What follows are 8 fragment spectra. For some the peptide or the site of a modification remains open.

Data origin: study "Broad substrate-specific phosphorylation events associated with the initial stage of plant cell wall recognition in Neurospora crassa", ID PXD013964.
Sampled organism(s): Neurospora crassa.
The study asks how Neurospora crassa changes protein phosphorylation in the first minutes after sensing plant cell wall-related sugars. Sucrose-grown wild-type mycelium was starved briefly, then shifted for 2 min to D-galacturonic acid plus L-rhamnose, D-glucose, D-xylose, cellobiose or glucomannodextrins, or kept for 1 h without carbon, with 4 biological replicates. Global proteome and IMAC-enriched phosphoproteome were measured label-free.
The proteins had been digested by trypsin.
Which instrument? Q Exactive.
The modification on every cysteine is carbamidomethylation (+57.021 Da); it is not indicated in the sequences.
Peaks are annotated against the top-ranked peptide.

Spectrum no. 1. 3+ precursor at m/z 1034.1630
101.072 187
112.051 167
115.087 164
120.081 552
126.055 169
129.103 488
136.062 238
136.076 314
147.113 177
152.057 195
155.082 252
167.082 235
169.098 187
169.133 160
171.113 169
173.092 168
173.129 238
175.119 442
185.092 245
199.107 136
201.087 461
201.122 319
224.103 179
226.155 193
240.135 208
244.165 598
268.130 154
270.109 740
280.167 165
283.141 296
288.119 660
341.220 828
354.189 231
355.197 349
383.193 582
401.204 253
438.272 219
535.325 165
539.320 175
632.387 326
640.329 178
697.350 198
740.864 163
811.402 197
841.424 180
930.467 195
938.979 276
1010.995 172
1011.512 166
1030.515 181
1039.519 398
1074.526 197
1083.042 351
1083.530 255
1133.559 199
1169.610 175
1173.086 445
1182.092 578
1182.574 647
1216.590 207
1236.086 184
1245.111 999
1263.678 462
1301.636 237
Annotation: {"y27-H3PO4++": 1245.11, "b3-H2O": 270.11, "b3": 288.12, "b4-H2O": 383.19, "y25++": 1182.09, "b2": 201.09, "y25-H2O++": 1173.09, "y1": 175.12, "y22++": 1039.52, "y23++": 1083.04, "internal SL": 201.12, "imm(Y)": 136.08, "y19++": 938.98, "b4": 401.20, "internal SP": 185.09, "internal SL-CO": 173.13, "y28-H3PO4++": 1301.64, "internal SP-H2O": 167.08, "y26-H3PO4++": 1216.59, "y24++": 1133.56, "y14++": 697.35, "y23-NH3++": 1074.53, "y19-NH3++": 930.47, "y22-H2O++": 1030.52, "b7-H3PO4": 640.33, "y21++": 1011.00, "internal LG": 171.11, "a2": 173.09, "y15++": 740.86, "internal PT": 199.11}
Possible identities: {"AESLLGS(+79.97)PTSGGSPVSLSPRPSSSVSGSYGGR": "fairly high"}

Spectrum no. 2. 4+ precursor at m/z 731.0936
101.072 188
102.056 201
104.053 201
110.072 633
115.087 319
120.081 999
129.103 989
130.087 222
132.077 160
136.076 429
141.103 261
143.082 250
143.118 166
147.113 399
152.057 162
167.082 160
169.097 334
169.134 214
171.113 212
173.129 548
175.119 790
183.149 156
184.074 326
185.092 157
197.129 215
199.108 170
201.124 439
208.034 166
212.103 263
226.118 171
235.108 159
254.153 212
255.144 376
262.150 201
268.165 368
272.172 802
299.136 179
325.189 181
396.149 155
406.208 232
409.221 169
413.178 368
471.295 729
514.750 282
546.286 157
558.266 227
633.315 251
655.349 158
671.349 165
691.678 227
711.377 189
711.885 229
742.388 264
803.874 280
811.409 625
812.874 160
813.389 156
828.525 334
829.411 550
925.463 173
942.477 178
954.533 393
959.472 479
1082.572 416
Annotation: {"imm(F)": 120.08, "y1": 175.12, "imm(H)": 110.07, "b8-H2O": 811.41, "b8": 829.41, "y8": 959.47, "b11-H2O": 1082.57, "internal PSNN": 413.18, "y9-H3PO4++": 514.75, "b7": 742.39, "y5": 633.32, "b8-H2O++": 406.21, "b5": 558.27, "a1": 102.06, "y2": 262.15, "imm(Q)": 101.07, "internal PSN": 299.14, "b9-NH3": 925.46, "y3": 409.22, "b6": 671.35, "y15-H3PO4++": 812.87, "y4": 546.29}
Possible identities: {"ERGNTLASIASVPSNNPSS(+79.97)PTQSHFSR": "medium", "ERGNTLAS(+79.97)IASVPSNNPSSPTQSHFSR": "very low"}
Localization is not certain.

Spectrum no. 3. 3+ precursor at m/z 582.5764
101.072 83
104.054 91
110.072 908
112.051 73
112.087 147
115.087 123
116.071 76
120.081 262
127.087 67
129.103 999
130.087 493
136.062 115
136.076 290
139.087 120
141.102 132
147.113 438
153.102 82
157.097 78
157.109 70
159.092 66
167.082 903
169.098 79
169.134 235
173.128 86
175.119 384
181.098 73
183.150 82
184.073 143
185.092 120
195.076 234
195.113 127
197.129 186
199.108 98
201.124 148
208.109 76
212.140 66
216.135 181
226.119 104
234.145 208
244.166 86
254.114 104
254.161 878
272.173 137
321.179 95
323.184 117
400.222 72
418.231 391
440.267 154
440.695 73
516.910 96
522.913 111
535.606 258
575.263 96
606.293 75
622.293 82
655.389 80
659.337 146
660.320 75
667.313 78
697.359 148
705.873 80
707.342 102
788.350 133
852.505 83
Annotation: {"y1-H2O": 129.10, "imm(H)": 110.07, "b2": 254.16, "y1-NH3": 130.09, "y1": 147.11, "y4": 418.23, "imm(Y)": 136.08, "y2": 234.15, "y2-H2O": 216.14, "imm(R-NH3)": 112.09, "b3-H3PO4": 323.18, "y7": 707.34, "y3": 321.18, "imm(M)": 104.05, "y6": 606.29, "y4-H2O": 400.22}
Possible identities: {"RPS(+79.97)M(+15.99)YGNHTGMPSSK": "low", "RPSM(+15.99)Y(+79.97)GNHTGMPSSK": "very low", "RPS(+79.97)MYGNHTGM(+15.99)PSSK": "very low"}
Localization is not certain.

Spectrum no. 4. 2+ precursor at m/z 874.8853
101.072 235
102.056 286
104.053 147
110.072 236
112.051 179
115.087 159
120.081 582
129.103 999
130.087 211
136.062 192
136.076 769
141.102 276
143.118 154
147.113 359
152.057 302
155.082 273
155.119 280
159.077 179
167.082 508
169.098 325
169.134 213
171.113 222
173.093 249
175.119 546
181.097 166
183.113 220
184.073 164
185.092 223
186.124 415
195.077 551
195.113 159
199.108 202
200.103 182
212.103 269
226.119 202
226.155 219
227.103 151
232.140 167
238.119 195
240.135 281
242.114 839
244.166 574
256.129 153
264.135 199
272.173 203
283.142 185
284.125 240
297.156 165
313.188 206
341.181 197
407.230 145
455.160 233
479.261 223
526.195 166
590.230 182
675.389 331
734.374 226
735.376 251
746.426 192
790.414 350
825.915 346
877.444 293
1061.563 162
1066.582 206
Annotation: {"y1-H2O": 129.10, "imm(Y)": 136.08, "y2": 244.17, "y1": 147.11, "y7": 790.41, "y8": 877.44, "imm(E)": 102.06, "imm(Q)": 101.07, "y2-H2O": 226.16, "y1-NH3": 130.09, "b5-H3PO4": 590.23, "y10": 1061.56, "imm(M)": 104.05, "y3": 407.23}
Possible identities: {"YS(+79.97)PMEALSPASQYPK": "fairly high"}

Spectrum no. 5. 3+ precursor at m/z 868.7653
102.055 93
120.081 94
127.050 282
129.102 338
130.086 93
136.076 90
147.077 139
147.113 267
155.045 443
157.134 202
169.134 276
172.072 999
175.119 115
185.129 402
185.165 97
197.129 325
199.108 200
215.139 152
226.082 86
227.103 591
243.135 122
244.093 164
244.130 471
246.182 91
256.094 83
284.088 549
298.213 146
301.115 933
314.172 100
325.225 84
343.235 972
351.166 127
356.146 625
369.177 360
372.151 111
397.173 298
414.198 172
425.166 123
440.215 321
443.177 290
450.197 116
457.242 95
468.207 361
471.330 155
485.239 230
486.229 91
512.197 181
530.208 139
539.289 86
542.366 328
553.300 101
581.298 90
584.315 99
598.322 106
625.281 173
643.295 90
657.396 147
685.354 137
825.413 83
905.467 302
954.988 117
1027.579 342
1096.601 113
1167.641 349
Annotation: {"b2": 172.07, "y3": 343.24, "b3": 301.12, "internal PEE": 356.15, "internal PE": 227.10, "b3-NH3": 284.09, "b2-NH3": 155.05, "internal LA": 185.13, "b5-NH3": 468.21, "y12-H3PO4": 1167.64, "y10": 1027.58, "y1-H2O": 129.10, "y5": 542.37, "internal VP": 197.13, "b9-H2O": 905.47, "b4-NH3": 397.17, "internal PEES": 443.18, "internal VP-CO": 169.13, "y1": 147.11, "b5": 485.24, "internal LA-CO": 157.13, "internal PE-CO": 199.11, "b4": 414.20, "internal NE": 244.09, "y4": 471.33, "internal EL-CO": 215.14, "y6": 657.40, "internal LAI": 298.21, "internal PEESS": 530.21, "internal EL": 243.14, "y11-H3PO4": 1096.60, "b6": 598.32, "internal ELA": 314.17, "a5": 457.24, "imm(E)": 102.06, "y1-NH3": 130.09, "y2": 246.18, "internal PEESSI": 643.30, "b6-NH3": 581.30, "internal NE-H2O": 226.08, "y3-H2O": 325.23}
Possible identities: {"GNELAIVPEESSIAS(+79.97)PSSVDAKPVK": "fairly high"}

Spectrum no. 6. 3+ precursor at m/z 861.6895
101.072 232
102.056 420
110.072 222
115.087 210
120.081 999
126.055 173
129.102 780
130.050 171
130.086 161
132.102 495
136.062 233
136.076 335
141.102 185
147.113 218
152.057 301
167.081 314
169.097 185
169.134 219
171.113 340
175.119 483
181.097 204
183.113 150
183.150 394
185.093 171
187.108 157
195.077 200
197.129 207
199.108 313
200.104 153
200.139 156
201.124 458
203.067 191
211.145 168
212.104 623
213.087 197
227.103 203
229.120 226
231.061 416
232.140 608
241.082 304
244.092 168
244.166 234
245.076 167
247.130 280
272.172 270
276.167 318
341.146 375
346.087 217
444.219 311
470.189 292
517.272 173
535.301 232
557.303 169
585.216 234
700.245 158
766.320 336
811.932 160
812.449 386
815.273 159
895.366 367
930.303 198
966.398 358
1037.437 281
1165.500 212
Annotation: {"y1": 132.10, "imm(E)": 102.06, "b7": 895.37, "b8": 966.40, "b6": 766.32, "imm(Y)": 136.08, "b9": 1037.44, "y2": 247.13, "imm(Q)": 101.07, "y2-H2O": 229.12, "b10": 1165.50}
Possible identities: {"YRAEMDEAAQM(+15.99)PLPNEEDDDDL": "fairly high"}

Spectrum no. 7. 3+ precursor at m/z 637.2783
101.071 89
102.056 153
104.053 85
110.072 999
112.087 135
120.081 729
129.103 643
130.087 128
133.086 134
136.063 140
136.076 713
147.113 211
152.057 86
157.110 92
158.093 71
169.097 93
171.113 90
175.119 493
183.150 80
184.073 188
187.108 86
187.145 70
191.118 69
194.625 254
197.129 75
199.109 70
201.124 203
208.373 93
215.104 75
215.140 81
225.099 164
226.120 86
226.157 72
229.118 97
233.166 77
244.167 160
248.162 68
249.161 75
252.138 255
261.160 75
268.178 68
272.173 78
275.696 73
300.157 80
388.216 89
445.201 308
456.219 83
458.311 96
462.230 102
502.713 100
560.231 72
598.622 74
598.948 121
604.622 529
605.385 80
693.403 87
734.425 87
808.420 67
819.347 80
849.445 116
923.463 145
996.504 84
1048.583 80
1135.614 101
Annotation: {"prec-H3PO4+++": 604.62, "y1": 175.12, "y8-H3PO4++": 445.20, "y4++": 252.14, "y3++": 194.63, "b8": 923.46, "imm(R-NH3)": 112.09, "b8++": 462.23, "y9-H3PO4++": 502.71, "y1-H2O": 157.11, "b6": 693.40, "imm(M)": 104.05, "y10-H3PO4++": 560.23, "y1-NH3": 158.09, "b2-NH3": 268.18, "b7": 808.42}
Possible identities: {"RKPPVDDDMAS(+79.97)DDGRR": "fairly high"}

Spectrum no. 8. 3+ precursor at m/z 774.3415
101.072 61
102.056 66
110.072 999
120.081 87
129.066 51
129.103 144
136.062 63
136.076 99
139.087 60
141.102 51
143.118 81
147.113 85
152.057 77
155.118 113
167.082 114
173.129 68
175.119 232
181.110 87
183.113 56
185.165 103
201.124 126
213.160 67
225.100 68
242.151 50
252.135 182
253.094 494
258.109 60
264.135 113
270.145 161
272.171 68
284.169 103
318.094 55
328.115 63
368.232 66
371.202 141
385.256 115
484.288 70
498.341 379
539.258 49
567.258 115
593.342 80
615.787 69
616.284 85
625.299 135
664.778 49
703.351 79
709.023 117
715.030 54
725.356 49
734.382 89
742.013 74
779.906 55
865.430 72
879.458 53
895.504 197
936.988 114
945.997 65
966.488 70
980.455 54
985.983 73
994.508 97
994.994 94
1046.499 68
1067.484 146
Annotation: {"imm(H)": 110.07, "b2": 253.09, "y4": 498.34, "y1": 175.12, "y8": 895.50, "b5": 567.26, "y3": 385.26, "y18-H3PO4++": 985.98, "a2": 225.10, "y3-NH3": 368.23, "b12-H3PO4++": 664.78, "a5": 539.26}
Possible identities: {"HDSNIPRSNT(+79.97)GS(+79.97)PANDLPLR": "low", "HDSNIPRS(+79.97)NTGS(+79.97)PANDLPLR": "very low", "HDSNIPRS(+79.97)NT(+79.97)GSPANDLPLR": "very low", "HDS(+79.97)NIPRSNTGS(+79.97)PANDLPLR": "very low"}
Localization is not certain.